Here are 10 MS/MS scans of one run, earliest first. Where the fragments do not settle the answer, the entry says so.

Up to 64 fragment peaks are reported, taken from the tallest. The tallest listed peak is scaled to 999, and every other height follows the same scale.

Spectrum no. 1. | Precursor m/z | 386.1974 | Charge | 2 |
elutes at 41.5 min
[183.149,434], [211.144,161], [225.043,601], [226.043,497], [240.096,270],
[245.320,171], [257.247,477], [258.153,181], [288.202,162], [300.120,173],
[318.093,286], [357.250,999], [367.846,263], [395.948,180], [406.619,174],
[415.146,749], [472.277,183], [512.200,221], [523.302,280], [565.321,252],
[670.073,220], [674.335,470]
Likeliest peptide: PSDDPLK
Estimated confidence: strong, 95%
Alternatives: nothing close
Elemental formula: C33H54N8O13; Mass error: -1.0 ppm
Annotated peaks: b3 300.120, internal-SDD 318.093, y3 357.250, b4 415.146, y4 472.277, b5 512.200, y6 674.335

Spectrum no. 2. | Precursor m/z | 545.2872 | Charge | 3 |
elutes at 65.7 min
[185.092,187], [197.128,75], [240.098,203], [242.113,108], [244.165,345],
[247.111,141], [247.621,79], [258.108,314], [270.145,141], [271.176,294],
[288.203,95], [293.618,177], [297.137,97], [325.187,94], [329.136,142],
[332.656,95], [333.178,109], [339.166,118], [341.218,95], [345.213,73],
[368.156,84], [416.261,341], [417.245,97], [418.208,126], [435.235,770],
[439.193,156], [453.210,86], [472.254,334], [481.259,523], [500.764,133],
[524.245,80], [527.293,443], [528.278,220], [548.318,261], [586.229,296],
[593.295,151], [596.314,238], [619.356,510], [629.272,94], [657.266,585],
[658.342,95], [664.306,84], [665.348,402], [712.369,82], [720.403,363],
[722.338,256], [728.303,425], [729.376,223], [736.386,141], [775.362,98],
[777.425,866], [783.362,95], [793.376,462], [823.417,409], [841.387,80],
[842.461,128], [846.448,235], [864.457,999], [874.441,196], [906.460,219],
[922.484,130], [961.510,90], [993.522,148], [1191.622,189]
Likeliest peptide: VM[+15.9949]PVPTAVSAPQQHR
Estimated confidence: strong, 90%
Alternatives: nothing close
Elemental formula: C70H116N22O21S; Mass error: -0.5 ppm; Protein: Oxaloacetate decarboxylase, alpha subunit (oadA, Q8KE56)
Annotated peaks: b2 247.111, y5^2 333.178, y11^2 596.314, y5 665.348, b7 712.369, y6 736.386, y7 823.417, y8 922.484, y9 993.522, y11 1191.622

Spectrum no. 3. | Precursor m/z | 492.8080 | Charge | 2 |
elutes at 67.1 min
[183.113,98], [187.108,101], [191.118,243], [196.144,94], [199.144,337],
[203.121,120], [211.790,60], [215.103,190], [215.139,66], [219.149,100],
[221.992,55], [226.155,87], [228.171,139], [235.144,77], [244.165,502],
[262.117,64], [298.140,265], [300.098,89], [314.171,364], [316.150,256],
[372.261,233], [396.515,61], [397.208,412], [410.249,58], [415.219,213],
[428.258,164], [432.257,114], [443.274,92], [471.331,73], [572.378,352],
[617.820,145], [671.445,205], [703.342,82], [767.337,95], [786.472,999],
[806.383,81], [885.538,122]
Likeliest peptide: VVDVTVKPK
Estimated confidence: very strong, 99%
Alternatives: nothing close
Elemental formula: C45H81N11O13; Mass error: -0.1 ppm; Protein: Trigger factor (tig, Q8KB57)
Annotated peaks: internal-VD-28 187.108, b2 199.144, internal-VD 215.103, y2-18 226.155, internal-VK 228.171, y2 244.165, internal-DVT-18 298.140, b3 314.171, internal-DVT 316.150, y3 372.261, internal-VDVT 415.219, y8^2 443.274, y4 471.331, y5 572.378, y6 671.445, y7 786.472, y8 885.538

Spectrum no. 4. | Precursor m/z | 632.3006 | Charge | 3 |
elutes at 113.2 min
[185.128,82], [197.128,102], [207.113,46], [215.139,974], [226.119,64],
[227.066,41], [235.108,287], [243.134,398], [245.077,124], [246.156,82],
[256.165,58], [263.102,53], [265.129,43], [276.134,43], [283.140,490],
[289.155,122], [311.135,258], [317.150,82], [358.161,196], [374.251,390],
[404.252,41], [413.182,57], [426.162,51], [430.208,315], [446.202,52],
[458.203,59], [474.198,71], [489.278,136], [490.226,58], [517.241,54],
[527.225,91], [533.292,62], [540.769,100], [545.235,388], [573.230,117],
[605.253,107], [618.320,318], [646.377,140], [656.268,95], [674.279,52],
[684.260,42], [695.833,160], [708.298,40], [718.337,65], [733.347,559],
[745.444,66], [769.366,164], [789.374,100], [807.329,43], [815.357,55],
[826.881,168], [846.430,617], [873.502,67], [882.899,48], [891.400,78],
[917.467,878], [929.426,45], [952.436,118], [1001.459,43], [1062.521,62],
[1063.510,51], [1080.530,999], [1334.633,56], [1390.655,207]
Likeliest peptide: LEDFGN[-17.0265]GVYALDEDARK
Estimated confidence: moderate, 70%
Alternatives: nothing close
Annotated peaks: internal-AL 185.128, internal-YA-28 207.113, a2 215.139, internal-ED-18 227.066, internal-YA 235.108, b2 243.134, internal-ED 245.077, internal-DF 263.102, internal-GN[-17.0265]GV 311.135, b3 358.161, y3 374.251, y4 489.278, y9^2 540.769, y5 618.320, y13^2 695.833, y6 733.347, y14^2 769.366, b8 815.357, y15^2 826.881, y7 846.430, y16^2 891.400, y8 917.467, y9-18 1062.521, y9-17 1063.510, y9 1080.530, y13 1390.655

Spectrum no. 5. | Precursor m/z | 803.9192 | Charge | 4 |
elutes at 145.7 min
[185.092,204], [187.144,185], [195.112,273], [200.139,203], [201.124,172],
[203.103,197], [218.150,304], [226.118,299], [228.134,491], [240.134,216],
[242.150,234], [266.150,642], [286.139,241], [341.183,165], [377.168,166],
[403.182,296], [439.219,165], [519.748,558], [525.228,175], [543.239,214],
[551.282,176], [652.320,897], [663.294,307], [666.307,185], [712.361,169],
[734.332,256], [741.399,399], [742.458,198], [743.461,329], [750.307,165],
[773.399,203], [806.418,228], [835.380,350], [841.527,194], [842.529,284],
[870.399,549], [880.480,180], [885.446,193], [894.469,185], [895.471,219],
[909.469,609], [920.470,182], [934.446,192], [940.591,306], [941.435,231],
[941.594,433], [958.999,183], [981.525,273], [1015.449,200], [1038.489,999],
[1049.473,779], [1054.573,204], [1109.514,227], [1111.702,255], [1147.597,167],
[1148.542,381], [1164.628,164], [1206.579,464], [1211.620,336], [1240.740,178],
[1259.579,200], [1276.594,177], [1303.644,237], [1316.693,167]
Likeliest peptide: FTFSNAKVQQGLADVTLLQVDVTANTADDK selected as M+3
Estimated confidence: strong, 90%
Alternatives: nothing close
Elemental formula: C140H225N37O49; Protein: Thiol:disulfide interchange protein DsbD (dsbD, Q8KDH5)
Annotated peaks: internal-GLA 242.150, internal-ADV 286.139, y3 377.168, y6 663.294, y7 734.332, y8 835.380, b8 895.471, y17^2 909.469, y9 934.446, y10 1049.473, y11 1148.542, y12-17 1259.579, y12 1276.594

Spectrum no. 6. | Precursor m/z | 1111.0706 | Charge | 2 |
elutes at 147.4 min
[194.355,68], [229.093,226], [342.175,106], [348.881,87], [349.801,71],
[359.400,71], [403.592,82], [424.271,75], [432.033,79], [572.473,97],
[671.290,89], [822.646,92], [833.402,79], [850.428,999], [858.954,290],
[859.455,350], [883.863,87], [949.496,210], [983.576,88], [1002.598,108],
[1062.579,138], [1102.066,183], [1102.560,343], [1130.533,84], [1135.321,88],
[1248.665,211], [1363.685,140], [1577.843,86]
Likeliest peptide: NNLTAETIDWLVPHQANQR selected as M+1
Estimated confidence: strong, 90%
Alternatives: nothing close
Elemental formula: C96H150N30O31; Protein: Beta-ketoacyl-[acyl-carrier-protein] synthase III (fabH, Q8KAP2)
Annotated peaks: b2 229.093, b3 342.175, y7-17 833.402, y7 850.428, y8 949.496, y9 1062.579, y10 1248.665, y11 1363.685

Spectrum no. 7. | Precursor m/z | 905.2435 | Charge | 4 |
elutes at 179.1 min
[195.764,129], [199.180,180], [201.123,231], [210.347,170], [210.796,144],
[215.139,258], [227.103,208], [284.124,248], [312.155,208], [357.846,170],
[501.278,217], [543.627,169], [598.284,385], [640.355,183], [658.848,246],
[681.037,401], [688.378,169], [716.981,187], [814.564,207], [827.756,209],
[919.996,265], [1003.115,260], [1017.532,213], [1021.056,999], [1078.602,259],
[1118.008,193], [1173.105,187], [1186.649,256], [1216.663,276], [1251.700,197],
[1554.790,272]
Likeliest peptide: VKGGMTVSLSGVEAFLPGSQIDVKPVRDFDALVGK selected as M+1
Estimated confidence: weak, 60%
Alternatives: nothing close
Annotated peaks: internal-PGSQID 598.284, b14^2 658.848, y19^3 681.037, b11 1017.532, y19^2 1021.056, y22^2 1186.649, y11 1216.663

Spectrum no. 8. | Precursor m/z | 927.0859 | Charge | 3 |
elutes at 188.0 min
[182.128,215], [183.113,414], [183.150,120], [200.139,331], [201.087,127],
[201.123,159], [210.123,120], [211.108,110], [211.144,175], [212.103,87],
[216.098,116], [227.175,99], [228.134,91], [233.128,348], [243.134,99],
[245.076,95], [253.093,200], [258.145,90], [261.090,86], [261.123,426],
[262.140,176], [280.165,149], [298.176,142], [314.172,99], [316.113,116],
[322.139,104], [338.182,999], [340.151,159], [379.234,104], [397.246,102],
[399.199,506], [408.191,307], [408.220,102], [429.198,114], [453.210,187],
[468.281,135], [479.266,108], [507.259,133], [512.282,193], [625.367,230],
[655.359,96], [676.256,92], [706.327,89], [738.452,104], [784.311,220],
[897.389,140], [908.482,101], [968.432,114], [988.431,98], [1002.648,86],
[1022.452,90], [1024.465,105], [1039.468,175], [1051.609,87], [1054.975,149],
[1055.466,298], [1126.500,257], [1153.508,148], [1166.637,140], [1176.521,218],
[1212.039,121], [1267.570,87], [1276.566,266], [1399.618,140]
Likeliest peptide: QVEAGADAIQIFDSWASALSEDDYR plus a sodium ion in place of a proton (+21.982 Da), site not determined
Estimated confidence: strong, 90%
Alternatives: nothing close
Protein: Uroporphyrinogen decarboxylase (hemE, Q8KAW2)
Annotated peaks: a2 200.139, b2-18 210.123, b2-17 211.108, b2 228.134, y2 338.182, b3-17 340.151, y3 453.210, y6 784.311, y7 897.389, y8 968.432, y18^2 1054.975, y9 1055.466, y10 1126.500, y21^2 1176.521, y22^2 1212.039, y23-18^2 1267.570, y23^2 1276.566, y12 1399.618

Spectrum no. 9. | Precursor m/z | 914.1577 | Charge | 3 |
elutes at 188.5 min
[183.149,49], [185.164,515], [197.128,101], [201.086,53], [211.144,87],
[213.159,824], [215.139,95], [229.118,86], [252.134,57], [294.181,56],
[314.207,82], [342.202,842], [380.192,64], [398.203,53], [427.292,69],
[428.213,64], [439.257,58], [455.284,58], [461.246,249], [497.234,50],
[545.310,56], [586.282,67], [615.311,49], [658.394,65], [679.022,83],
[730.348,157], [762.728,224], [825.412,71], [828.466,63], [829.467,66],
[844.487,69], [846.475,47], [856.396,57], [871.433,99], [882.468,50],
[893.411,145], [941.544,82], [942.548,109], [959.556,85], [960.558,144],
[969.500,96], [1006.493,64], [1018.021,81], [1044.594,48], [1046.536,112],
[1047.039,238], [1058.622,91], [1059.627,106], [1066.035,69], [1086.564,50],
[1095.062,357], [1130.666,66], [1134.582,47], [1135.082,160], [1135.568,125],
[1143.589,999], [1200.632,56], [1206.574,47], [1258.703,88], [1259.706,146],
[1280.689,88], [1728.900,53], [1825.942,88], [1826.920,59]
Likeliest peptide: IVEIPPGPPVLSTIVAEIYGPDQASR plus a sodium ion in place of a proton (+21.982 Da), site not determined
Estimated confidence: weak, 40%
Alternatives: nothing close
Annotated peaks: internal-IP-28 183.149, a2 185.164, internal-PV 197.128, internal-IP 211.144, b2 213.159, internal-TI 215.139, internal-VE 229.118, internal-PPG 252.134, internal-PPV 294.181, a3 314.207, b3 342.202, a4 427.292, internal-VEIP 439.257, b4 455.284, y4 461.246, internal-PPGPPV 545.310, y7 730.348, y16^2 871.433, y8 893.411, y18^2 969.500, y9 1006.493, y19^2 1018.021, y20^2 1046.536, y20^2 M+1 1047.039, y21^2 1095.062, y22-18^2 1134.582, y22-17^2 1135.082, y22^2 1143.589

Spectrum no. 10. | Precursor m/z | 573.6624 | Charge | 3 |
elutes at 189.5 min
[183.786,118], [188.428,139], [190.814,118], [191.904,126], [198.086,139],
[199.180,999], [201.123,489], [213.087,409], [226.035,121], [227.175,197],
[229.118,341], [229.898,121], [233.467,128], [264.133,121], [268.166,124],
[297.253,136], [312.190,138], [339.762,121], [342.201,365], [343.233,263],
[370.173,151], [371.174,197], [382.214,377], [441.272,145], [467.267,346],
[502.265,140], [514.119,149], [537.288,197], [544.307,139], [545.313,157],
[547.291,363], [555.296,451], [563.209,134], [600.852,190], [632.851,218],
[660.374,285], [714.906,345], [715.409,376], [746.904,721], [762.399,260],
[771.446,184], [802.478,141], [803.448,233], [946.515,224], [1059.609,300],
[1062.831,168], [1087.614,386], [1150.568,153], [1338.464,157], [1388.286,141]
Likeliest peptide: LLDLLGDLALLGM[+15.9949]PVK plus a sodium ion in place of a proton (+21.982 Da), site not determined
Estimated confidence: strong, 90%
Alternatives: nothing close
Protein: Bifunctional enzyme LpxC/FabZ (lpxC/fabZ, Q8KBX0)
Annotated peaks: a2 199.180, b2 227.175, b3 342.201, y3 343.233, y5 547.291, y12-64^2 600.852, y12^2 632.851, y6 660.374, y14-64^2 714.906, y14-64^2 M+1 715.409, y14^2 746.904, b7 762.399, y15-64^2 771.446, y15^2 803.448, b9 946.515, b10 1059.609, y11-64 1087.614

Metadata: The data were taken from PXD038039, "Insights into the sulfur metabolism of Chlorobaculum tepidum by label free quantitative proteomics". In terms of species, the sample is from Chlorobaculum tepidum TLS. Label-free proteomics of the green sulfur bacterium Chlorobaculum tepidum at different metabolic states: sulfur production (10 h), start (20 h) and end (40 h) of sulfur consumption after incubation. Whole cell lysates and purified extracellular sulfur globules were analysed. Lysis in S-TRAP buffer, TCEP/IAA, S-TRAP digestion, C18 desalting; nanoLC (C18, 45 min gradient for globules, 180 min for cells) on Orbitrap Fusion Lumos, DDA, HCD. The sample: material: whole cell lysate; time: 20 hours post incubation. Proteolysis was carried out with trypsin. The experiment used HCD for fragmentation.